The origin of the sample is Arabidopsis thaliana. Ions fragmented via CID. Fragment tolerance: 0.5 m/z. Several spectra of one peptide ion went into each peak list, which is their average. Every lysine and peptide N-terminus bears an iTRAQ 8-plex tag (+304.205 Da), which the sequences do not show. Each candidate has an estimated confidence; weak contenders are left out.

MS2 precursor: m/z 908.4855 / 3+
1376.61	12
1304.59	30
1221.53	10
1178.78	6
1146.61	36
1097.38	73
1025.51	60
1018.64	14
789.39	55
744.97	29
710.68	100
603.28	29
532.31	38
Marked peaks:
m/z 532.31: y4
m/z 603.28: y5
m/z 710.68: b9++
m/z 744.97: b10-H2O++
m/z 789.39: y7
m/z 1025.51: b15++
m/z 1146.61: y10
m/z 1178.78: b6
m/z 1304.59: y12
Proposed sequence: DKGVAVAVASAEDIDAANNER - 90%
Formula: C100[13C]14H191N33[15N]2O41 | Monoisotopic mass: 2722.4347 Da | Bond coverage: 7 of 20